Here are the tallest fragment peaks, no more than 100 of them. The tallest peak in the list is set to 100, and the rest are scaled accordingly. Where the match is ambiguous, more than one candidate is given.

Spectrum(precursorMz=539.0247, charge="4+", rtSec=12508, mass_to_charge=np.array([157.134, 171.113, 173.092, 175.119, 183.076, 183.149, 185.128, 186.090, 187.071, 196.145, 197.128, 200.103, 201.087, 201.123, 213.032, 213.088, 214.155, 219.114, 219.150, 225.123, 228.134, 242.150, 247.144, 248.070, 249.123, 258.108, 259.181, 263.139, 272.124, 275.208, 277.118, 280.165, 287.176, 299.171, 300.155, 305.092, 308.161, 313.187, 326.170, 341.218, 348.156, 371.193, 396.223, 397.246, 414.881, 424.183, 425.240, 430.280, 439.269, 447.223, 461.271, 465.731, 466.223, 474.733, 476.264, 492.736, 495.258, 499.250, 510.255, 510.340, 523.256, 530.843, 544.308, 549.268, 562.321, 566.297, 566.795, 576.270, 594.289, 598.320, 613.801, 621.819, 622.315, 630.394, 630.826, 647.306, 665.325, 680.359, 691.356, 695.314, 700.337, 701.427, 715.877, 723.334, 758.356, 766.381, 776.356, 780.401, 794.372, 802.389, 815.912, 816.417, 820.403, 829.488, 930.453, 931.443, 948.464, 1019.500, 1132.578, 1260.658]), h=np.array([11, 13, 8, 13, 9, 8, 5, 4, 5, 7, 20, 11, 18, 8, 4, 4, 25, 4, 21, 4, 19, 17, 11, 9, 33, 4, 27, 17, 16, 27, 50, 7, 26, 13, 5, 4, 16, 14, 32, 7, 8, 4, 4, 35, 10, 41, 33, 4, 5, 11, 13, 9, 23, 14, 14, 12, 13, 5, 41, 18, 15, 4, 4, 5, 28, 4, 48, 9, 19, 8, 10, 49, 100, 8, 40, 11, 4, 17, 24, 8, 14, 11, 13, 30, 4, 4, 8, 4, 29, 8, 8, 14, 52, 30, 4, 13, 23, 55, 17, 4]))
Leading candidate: FEFVAEAVQLAQEETGEKK
Estimated probability: 0.99
PTMs: none | Elemental formula: C96H149N23O33 | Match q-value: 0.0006
Peak labels:
* 157.134 = int. LA-CO
* 171.113 = int. VA
* 173.092 = int. AE-CO
* 183.076 = int. AE-H2O
* 185.128 = int. LA
* 187.071 = int. GE
* 200.103 = int. AQ
* 201.087 = int. AE
* 214.155 = int. QL-CO
* 219.150 = int. FV-CO
* 228.134 = int. VQ
* 242.150 = int. QL
* 247.144 = int. FV
* 249.123 = a2+
* 258.108 = int. QE
* 272.124 = int. AEA
* 275.208 = y2+
* 277.118 = b2+
* 299.171 = int. AVQ
* 300.155 = int. VAE
* 313.187 = int. QLA
* 341.218 = int. VQL
* 371.193 = int. VAEA
* 424.183 = b3+
* 447.223 = int. EFVA
* 461.271 = y4+
* 465.731 = y8-H2O++
* 466.223 = y8-NH3++
* 474.733 = y8++
* 495.258 = a4+
* 510.255 = y9++
* 523.256 = b4+
* 544.308 = y5-H2O+
* 562.321 = y5+
* 566.297 = a5+
* 566.795 = y10++
* 594.289 = b5+
* 621.819 = y11-H2O++
* 622.315 = y11-NH3++
* 630.826 = y11++
* 680.359 = y12++
* 691.356 = y6+
* 715.877 = y13++
* 723.334 = b6+
* 766.381 = a7+
* 776.356 = b7-H2O+
* 780.401 = y14++
* 794.372 = b7+
* 802.389 = y7-H2O+
* 815.912 = y15++
* 816.417 = y15++ isotope
* 820.403 = y7+
* 930.453 = y8-H2O+
* 931.443 = y8-NH3+
* 948.464 = y8+
* 1019.500 = y9+
* 1132.578 = y10+

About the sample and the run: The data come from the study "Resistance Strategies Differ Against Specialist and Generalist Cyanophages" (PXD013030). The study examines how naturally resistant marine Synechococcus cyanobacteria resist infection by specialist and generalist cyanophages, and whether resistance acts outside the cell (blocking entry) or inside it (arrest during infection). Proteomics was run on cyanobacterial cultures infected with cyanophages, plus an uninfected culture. Experimental condition: organism: Synechococcus; treatment: cyanophage infection. Digestion protease: trypsin. MS instrument: Q Exactive | fragmentation: HCD.